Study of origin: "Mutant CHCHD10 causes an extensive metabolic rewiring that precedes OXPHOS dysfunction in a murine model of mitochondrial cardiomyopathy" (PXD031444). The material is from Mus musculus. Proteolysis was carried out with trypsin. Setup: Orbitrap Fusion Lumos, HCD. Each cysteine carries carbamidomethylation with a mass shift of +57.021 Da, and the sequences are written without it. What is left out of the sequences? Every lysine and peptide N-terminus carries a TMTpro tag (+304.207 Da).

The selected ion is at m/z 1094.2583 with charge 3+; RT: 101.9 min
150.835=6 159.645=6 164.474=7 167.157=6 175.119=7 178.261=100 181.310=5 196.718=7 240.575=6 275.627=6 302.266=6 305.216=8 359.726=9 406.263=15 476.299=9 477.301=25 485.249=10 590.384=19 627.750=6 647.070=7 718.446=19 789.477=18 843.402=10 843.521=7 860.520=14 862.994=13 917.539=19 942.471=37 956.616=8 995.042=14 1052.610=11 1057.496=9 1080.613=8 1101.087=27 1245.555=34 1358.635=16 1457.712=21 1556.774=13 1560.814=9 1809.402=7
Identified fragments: 175.119 [y1 +R]; 485.249 [y3 +FY]; 843.402 [y7]; 942.471 [y8 +V]; 1057.496 [y9 +D]; 1245.555 [y11 +GM]; 1358.635 [y12 +I]; 1457.712 [y13 +V]; 1556.774 [y14 +V]; 995.042 [y15++ +K]; 1101.087 [y17++ +PD]; 406.263 [b1 +T]; 477.301 [b2 +A]; 590.384 [b3 +I]; 718.446 [b4 +Q]; 789.477 [b5 +A]; 860.520 [b6 +A]; 917.539 [b7 +G]; 1080.613 [b8 +Y]; 862.994 [b11++ +PDK]; 1052.610 [a8]; 956.616 [internal PDKVVI]; 305.216 [tag ion]
Assignment: TAIQAAGYPDKVVIGMDVAASEFYR (99%)
Mods: only the fixed ones
Chemical formula: C136[13C]14H236N32[15N]4O43S
Precursor mass error: +2.2 ppm
Share of listed intensity explained: 64%
Protein match: Beta-enolase (Eno3, P21550)
Measured neutral mass: 3279.753 Da